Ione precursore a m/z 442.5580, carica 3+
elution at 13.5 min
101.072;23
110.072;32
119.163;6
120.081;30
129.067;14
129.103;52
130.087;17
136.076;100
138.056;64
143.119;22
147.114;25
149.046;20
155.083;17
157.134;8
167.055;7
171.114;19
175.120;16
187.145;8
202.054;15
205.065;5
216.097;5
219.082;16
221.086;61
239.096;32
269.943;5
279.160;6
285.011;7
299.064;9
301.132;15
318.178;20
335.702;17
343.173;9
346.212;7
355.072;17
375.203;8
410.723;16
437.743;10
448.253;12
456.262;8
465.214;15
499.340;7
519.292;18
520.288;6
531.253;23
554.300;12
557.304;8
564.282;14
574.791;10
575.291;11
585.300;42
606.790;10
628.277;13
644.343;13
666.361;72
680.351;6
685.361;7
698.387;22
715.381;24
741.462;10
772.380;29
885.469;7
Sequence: LARDELYM(+15.99)GNK
Estimated probability: 0.99
Competing matches: none in contention
Modifications: oxidation on M8
Calculated monoisotopic mass: 1324.6445 Da
Precursor error: +5.8 ppm
Explained intensity: 33%
Bond coverage: 7 of 10
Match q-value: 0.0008
Source protein: NAD-dependent malic enzyme, mitochondrial (MAE1, P36013)
Organism: Saccharomyces cerevisiae
Peak labels: 129.103 = y1-H2O, 130.087 = y1-NH3, 136.076 = Y immonium, 147.114 = y1, 157.134 = a2, 318.178 = y3, 343.173 = ARD internal, 456.262 = b4, 465.214 = y4, 557.304 = a5, 564.282 = y5-CH4SO, 574.791 = y10-CH4SO²⁺, 575.291 = y10-CH4SO²⁺ 13C, 585.300 = b5, 606.790 = y10²⁺, 628.277 = y5, 698.387 = b6

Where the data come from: The sample was taken from Saccharomyces cerevisiae. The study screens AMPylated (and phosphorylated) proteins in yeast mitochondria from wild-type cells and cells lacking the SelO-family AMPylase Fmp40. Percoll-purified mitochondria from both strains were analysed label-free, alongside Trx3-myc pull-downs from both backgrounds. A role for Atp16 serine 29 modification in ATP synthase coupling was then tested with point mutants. Sample details: material: mitochondria; genotype: fmp40 deletion; method: Orbitrap Exploris 480, DDA positive mode. Proteins were proteolysed with trypsin. Method used for fragmentation: HCD.